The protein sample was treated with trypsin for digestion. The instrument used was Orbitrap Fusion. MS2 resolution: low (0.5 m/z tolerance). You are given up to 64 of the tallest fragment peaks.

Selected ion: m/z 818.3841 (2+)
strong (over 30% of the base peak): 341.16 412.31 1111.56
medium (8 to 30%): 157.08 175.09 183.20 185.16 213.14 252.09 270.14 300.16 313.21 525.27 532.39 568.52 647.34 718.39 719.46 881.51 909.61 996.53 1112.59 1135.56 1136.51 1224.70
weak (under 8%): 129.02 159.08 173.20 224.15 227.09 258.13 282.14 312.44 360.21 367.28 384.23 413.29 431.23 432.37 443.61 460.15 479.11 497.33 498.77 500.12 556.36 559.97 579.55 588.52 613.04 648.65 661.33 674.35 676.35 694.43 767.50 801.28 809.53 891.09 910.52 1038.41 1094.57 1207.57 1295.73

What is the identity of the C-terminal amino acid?
R, arginine.

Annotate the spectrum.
{"y1 +R": 175.09, "y3 +GK": 360.21, "y4 +A": 431.23, "y5 +T": 532.39, "y6 +D": 647.34, "y7 +A": 718.39, "y8 +Y": 881.51, "y9 +D": 996.53, "y9^2+": 498.77, "y10 +D": 1111.56, "y10^2+": 556.36, "y11 +I": 1224.70, "y11^2+": 613.04, "y12 +A": 1295.73, "b3 +[-17.0265]-QSA": 270.14, "b4 +A": 341.16, "b5 +A": 412.31, "b6 +I": 525.27, "y1-18": 157.08, "y10-17": 1094.57, "y11-17": 1207.57, "b3-18": 252.09, "a4": 313.21, "a5": 384.23, "a6": 497.33, "prec-18^2+": 809.53, "y7 13C": 719.46, "y10 13C": 1112.59}

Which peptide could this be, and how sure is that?
[-17.0265]-QSAAAIDDYADTAGKR (firm, 99%)

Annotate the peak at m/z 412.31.
m/z: 412.31 | Ion: b5 | Description: the first 5 residues (QSAAA), charge 1+

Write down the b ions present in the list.
b3, b4, b5 and b6.

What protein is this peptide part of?
Short chain dehydrogenase (MSMEG_2026, A0QU00), residues 191 to 206.

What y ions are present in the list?
y1, y3, y4, y5, y6, y7, y8, y9, y10, y11 and y12.